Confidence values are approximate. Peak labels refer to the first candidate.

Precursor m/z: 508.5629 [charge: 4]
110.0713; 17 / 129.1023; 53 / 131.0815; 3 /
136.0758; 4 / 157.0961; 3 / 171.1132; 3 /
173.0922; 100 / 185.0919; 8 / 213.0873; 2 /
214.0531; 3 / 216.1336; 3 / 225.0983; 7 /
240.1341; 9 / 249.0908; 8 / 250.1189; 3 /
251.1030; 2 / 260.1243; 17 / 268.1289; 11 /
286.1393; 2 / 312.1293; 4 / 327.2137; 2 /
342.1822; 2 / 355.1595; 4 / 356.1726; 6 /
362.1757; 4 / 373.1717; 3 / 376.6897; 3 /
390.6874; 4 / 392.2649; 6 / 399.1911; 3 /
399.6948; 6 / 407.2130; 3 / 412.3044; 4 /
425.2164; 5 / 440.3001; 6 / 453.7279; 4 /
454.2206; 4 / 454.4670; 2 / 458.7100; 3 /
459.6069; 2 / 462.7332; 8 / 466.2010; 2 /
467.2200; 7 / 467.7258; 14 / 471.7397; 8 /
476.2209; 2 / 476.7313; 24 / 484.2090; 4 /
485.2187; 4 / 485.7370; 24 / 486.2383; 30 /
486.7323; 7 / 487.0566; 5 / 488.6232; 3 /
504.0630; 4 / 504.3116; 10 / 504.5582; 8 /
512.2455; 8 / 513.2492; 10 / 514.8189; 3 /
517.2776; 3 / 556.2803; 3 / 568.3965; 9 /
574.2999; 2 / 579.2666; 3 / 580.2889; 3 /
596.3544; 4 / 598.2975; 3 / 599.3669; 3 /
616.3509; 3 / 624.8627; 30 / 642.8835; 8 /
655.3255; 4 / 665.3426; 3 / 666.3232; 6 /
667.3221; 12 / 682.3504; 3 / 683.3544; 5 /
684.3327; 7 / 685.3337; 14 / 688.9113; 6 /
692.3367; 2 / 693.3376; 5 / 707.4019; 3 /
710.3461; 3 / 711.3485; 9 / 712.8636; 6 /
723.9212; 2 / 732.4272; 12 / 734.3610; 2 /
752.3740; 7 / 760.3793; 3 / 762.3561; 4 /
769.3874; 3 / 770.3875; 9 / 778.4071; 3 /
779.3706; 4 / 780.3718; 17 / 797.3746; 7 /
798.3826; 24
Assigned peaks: y9++ 514.8189, y10++ 596.3544, y11++ 624.8627, y12++ 688.9113, y12+++ 459.6069, y13++ 732.4272, y13+++ 488.6232, b3+ 327.2137, b4+ 440.3001, b5+ 568.3965, b7++ 392.2649, y11-NH3++ 616.3509, y13-NH3++ 723.9212, a4+ 412.3044, prec-H2O++++ 504.0630, prec-NH3++++ 504.3116, immonium Y 136.0758, prec-NH3++++ 13C 504.5582
Hits:
* RGIIKSKGYILQAKRRGS 0.90
Chemical formula: C89H159N31O23; Monoisotopic mass: 2030.2225 Da; Explained intensity: 15%; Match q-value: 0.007; Source protein: Glutamate--cysteine ligase regulatory subunit (GCLM, P48507); Location: 257-274; Species: Homo sapiens; Observed mass: 2030.222 Da; Residues whose order the peaks leave open: R1-I3, I10-S18

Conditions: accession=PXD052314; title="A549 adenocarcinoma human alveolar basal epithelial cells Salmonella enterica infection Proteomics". Species in the dataset: Escherichia coli and Homo sapiens. Enzyme: none (no digestion step). The mass spectrometer used was Orbitrap Exploris 480, with HCD as the fragmentation method.